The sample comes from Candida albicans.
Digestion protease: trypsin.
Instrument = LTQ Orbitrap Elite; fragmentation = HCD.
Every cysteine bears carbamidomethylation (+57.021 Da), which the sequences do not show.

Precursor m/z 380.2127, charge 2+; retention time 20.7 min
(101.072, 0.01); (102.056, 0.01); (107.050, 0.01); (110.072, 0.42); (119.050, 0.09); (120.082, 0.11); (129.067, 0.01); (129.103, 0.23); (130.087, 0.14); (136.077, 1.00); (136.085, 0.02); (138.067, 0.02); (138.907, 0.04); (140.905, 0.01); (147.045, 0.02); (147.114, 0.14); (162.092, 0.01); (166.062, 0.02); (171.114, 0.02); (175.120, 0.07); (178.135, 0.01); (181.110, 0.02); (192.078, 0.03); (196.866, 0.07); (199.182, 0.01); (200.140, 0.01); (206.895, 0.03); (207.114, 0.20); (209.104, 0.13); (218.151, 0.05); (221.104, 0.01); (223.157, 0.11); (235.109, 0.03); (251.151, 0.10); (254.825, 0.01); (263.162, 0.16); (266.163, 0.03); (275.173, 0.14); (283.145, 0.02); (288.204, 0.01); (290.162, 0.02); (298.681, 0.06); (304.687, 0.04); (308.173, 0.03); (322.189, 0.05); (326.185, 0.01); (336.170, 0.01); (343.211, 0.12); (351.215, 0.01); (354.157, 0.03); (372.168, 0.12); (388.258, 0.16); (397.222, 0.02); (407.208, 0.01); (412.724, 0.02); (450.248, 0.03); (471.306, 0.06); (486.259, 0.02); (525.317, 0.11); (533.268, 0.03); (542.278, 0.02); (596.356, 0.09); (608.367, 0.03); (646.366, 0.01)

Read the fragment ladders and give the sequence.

Precursor m/z = 380.2127, charge = 2+, neutral mass = 758.411 Da.

y ions in order from the C-terminus, measured from water plus a proton (19.018):
y1 147.114: +128.096 = K
y2 218.151: +71.037 = A
y3 275.173: +57.022 = G
y4 388.258: +113.085 = L/I
y5 525.317: +137.059 = H
y6 596.356: +71.039 = A
Intact peptide (MH+) less the final y ion: 163.06 = Y

b fragments, read from the N-terminus, starting with one proton (1.007):
b2 235.109: +234.102 = a gap that may be A + Y, or F + S, or H + P (this step gives no order)
b3 372.168: +137.059 = H
b5 542.278: +170.110 = a gap that may be A + V, or G + L/I (this step gives no order)
Interval from the last b ion to the full peptide (MH+ less H2O): 199.13 = a gap that may be A + K (this step gives no order)

The peptide YAHIGAK is the match, with a theoretical mass of 758.408 Da. Telling L from I takes more than these masses.

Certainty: firm
Interpreted peaks: 136.077 is imm Y | 110.072 is imm H | 129.103 is y1-H2O | 207.114 is a2 | 263.162 is y5^2 | 388.258 is y4 | 130.087 is y1-NH3 | 275.173 is y3 | 147.114 is y1 | 209.104 is int AH | 372.168 is b3 | 223.157 is int HI-CO | 525.317 is y5 | 251.151 is int HI | 596.356 is y6 | 298.681 is y6^2 | 218.151 is y2 | 322.189 is int AHI | 235.109 is b2 | 308.173 is int HIG | 354.157 is b3-H2O | 181.110 is int AH-CO | 542.278 is b5 | 171.114 is int IG | 200.140 is y2-H2O | 101.072 is int GA-CO | 129.067 is int GA